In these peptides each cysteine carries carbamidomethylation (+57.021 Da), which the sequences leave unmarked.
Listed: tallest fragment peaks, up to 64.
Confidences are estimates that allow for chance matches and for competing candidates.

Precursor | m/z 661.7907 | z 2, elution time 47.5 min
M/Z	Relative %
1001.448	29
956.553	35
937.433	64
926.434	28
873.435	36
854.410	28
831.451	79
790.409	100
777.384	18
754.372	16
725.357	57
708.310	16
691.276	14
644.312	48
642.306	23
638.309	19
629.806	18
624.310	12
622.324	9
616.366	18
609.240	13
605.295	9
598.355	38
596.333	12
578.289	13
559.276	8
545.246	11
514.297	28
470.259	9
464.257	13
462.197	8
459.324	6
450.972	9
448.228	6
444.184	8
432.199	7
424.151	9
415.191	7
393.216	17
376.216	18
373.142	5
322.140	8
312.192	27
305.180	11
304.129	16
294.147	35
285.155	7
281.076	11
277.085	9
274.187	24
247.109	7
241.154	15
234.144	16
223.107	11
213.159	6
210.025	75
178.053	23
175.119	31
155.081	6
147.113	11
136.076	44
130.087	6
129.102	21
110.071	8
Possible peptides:
1. ASYM[+15.9949]EFNAVM[+15.9949]K | firm
PTMs: oxidation on M4 and oxidation on M10 | Monoisotopic mass: 1321.5683 Da | Explained intensity: 33% | Taxon: Chlamydomonas reinhardtii
Identified fragments: 147.113 -> y(1); 294.147 -> y(2); 393.216 -> y(3); 464.257 -> y(4); 578.289 -> y(5); 725.357 -> y(6); 854.410 -> y(7); 1001.448 -> y(8); 322.140 -> b(3); 129.102 -> y(1)-18; 130.087 -> y(1)-17; 514.297 -> y(5)-64; 790.409 -> y(7)-64; 304.129 -> b(3)-18; 285.155 -> NAV internal; 424.151 -> M[+15.9949]EF internal; 462.197 -> EFNA internal; 136.076 -> immonium Y

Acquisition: Sample species: Chlamydomonas reinhardtii. Experimental condition: material: isolated lipid droplets; treatment: nitrogen starvation; genotype: abhd1-1 knockout. The protease used was trypsin. Instrument: Q Exactive HF.